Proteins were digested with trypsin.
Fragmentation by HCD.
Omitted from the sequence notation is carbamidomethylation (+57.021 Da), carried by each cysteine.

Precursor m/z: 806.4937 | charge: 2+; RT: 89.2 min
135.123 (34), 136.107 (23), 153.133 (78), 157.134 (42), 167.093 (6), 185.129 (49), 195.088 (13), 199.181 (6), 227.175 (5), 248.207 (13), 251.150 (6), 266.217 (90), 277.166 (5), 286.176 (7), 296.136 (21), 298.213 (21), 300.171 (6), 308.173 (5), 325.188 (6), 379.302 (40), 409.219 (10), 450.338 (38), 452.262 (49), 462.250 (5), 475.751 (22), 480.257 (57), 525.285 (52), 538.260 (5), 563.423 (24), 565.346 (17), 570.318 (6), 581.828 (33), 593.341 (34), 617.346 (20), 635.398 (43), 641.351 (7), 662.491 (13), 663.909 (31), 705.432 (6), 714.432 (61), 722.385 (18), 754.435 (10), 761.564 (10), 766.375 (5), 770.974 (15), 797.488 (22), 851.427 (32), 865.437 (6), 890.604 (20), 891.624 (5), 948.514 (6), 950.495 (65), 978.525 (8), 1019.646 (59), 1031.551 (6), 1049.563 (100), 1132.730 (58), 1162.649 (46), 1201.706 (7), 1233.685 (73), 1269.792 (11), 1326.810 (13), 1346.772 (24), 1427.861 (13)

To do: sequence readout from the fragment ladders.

The 2+ precursor ion, m/z 806.4937, has neutral mass 1610.973 Da.

Beginning at water plus a proton (19.018), read the y ions from the C-terminus:
y1 153.133: +134.115 = K(+6.02)
y2 266.217: +113.084 = L/I
y3 379.302: +113.085 = L/I
y4 450.338: +71.036 = A
y5 563.423: +113.085 = L/I
y6 662.491: +99.068 = V
y7 761.564: +99.073 = V
y8 890.604: +129.040 = E
y9 1019.646: +129.042 = E
y10 1132.730: +113.084 = L/I
y11 1269.792: +137.062 = H
y12 1326.810: +57.018 = G
y13 1427.861: +101.051 = T
The gap from the last y ion to the whole peptide (MH+) is 184.12, which corresponds to a gap that may be A + L/I (this step gives no order)

We read the b series from the N-terminus, starting from a proton (1.007):
b2 185.129: +184.122 = a gap that may be A + L/I (this step gives no order)
b3 286.176: +101.047 = T
b5 480.257: +194.081 = a gap that may be G + H (this step gives no order)
b6 593.341: +113.084 = L/I
b7 722.385: +129.044 = E
b8 851.427: +129.042 = E
b9 950.495: +99.068 = V
b10 1049.563: +99.068 = V
b11 1162.649: +113.086 = L/I
b12 1233.685: +71.036 = A
b13 1346.772: +113.087 = L/I
Last b -> MH+ - H2O (whole peptide): 247.20 = an unassigned stretch

Sequence with mass gaps: (184.122 Da)TGHLEEVVLALLK(+6). Leu and Ile weigh the same, so both are written L.

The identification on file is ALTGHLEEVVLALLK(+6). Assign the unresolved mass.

AL weighs 184.121, for the gap of 184.122.
Whole peptide: calculated 1610.970 Da, measured 1610.973.

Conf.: 99%
Ion assignments:
135.123 → y1-H2O
136.107 → y1-NH3
153.133 → y1
157.134 → a2
167.093 → internal GH-CO
185.129 → b2
195.088 → internal GH
199.181 → internal LL-CO
227.175 → internal LL
248.207 → y2-H2O
251.150 → internal HL
266.217 → y2
286.176 → b3
296.136 → internal TGH
298.213 → internal LAL
308.173 → internal GHL
325.188 → b4-H2O
379.302 → y3
409.219 → internal LTGH
450.338 → y4
452.262 → a5
462.250 → b5-H2O
475.751 → b9++
480.257 → b5
525.285 → b10++
563.423 → y5
565.346 → a6
581.828 → b11++
593.341 → b6
617.346 → b12++
635.398 → y11++
662.491 → y6
663.909 → y12++
705.432 → y13-H2O++
714.432 → y13++
722.385 → b7
761.564 → y7
770.974 → y14++
797.488 → parent-H2O++
851.427 → b8
890.604 → y8
950.495 → b9
1019.646 → y9
1031.551 → b10-H2O
1049.563 → b10
1132.730 → y10
1162.649 → b11
1233.685 → b12
1269.792 → y11
1326.810 → y12
1346.772 → b13
1427.861 → y13